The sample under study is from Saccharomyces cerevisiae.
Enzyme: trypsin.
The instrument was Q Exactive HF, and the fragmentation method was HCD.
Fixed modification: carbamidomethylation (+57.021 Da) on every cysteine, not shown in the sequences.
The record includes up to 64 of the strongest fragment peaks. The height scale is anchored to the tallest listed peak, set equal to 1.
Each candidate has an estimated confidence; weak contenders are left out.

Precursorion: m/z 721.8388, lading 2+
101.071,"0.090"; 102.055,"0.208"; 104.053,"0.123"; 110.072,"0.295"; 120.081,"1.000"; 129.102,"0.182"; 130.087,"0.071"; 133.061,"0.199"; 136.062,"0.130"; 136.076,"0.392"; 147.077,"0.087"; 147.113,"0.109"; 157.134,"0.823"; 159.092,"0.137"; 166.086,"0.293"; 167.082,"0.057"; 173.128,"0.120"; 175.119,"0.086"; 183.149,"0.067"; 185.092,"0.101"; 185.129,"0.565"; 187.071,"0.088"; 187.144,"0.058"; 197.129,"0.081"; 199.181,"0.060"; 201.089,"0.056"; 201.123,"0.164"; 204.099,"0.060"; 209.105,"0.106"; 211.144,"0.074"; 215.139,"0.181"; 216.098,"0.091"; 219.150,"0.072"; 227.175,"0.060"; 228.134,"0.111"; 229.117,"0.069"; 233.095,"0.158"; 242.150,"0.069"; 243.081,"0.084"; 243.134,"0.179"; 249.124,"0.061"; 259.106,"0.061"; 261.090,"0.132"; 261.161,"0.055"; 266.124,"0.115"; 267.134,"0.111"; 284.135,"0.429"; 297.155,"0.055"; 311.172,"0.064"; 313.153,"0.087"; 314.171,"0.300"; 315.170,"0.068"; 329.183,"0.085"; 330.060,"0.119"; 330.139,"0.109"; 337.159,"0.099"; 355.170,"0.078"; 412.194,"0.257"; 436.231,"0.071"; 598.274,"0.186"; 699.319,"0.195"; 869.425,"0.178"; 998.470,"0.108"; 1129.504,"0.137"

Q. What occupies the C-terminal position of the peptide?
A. Glutamine, i.e. Q.

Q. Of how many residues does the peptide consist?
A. Number of residues: 13.

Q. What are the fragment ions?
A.
y1 147.08
y2 284.14
y3 355.17
y4 412.19
y5 598.27
y6 699.32
y8 869.43
y9 998.47
y10 1129.50
b2 185.13
b3 314.17
y2-H2O 266.12
y3-H2O 337.16
a2 157.13
immonium Q 101.07
immonium E 102.06
immonium M 104.05
immonium H 110.07
immonium W 159.09

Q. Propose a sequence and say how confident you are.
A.
  AIEMEGLTWGAHQ (99%)

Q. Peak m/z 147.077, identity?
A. Peak m/z 147.077 -> y1: the last residue (Q), charge 1+.

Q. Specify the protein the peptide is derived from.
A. Elongation factor 1-beta (EFB1, P32471), residues 145 to 157.